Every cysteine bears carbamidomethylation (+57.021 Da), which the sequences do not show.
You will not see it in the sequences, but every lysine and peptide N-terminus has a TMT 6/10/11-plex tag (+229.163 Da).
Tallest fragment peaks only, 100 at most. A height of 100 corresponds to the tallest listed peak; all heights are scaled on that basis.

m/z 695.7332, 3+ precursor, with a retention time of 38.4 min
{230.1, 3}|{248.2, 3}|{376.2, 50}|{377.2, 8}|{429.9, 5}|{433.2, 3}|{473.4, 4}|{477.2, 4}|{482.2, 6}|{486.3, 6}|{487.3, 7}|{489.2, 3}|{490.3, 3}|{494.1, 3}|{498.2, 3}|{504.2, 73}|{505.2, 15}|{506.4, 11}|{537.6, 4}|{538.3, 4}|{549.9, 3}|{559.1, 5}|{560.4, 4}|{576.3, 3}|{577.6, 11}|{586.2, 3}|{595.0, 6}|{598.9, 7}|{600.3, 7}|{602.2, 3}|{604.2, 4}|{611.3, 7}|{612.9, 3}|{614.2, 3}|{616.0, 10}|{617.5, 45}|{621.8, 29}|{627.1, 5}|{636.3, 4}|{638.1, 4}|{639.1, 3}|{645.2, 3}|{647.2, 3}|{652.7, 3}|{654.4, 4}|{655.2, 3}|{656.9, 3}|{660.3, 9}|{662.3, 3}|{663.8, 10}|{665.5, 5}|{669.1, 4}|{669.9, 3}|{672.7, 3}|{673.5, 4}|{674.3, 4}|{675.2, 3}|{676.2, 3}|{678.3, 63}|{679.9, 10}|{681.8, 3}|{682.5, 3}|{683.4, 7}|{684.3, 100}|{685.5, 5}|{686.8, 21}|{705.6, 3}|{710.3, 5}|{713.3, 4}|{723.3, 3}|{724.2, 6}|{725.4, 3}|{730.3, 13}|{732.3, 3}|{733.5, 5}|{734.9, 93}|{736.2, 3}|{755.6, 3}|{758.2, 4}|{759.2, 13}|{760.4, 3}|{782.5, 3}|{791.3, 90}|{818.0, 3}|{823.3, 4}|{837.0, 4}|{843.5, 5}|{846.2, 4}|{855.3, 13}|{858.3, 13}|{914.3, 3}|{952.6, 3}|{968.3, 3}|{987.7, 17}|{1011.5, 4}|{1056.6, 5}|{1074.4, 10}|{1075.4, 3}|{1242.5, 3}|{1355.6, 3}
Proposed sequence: DGEEVVESPALLLQK
Est. probability: 99%
Modified residues: only the fixed ones; Bond coverage: 10 of 14; Protein match: Obscurin-like protein 1 (OBSL1, O75147); Observed mass: 2084.178 Da
Annotation:
ion	m/z
b(12)++	734.9
b(13)++	791.3
y(2)	504.2
b(11)++	678.3
y(1)	376.2
y(3)	617.5
b(10)++	621.8
y(2) isotope	505.2
b(5)	759.2
b(14)++	855.3
b(6)	858.3
y(4)	730.3
b(9)-H2O++ or b(9)-NH3++	577.6
b(8)	1074.4
y(10)++	663.8
b(4)	660.3
y(1) isotope	377.2
y(5)	843.5
y(7)	1011.5
y(8)++	549.9
b(5) isotope	760.4
b(8) isotope	1075.4
b(10)	1242.5
b(11)	1355.6

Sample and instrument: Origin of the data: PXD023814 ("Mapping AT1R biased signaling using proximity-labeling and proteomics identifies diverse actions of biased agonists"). Organism of origin: Homo sapiens. Sample details: material: cells (streptavidin-enriched proximity-labeled proteins); genotype: doxycycline-inducible AT1R-APEX overexpression; extract: biotin-streptavidin enrichment; method: TMT multiplexed labeling, Orbitrap. Protease used: trypsin. The peptide ions were fragmented by CID. MS2 resolution: low (0.5 m/z tolerance).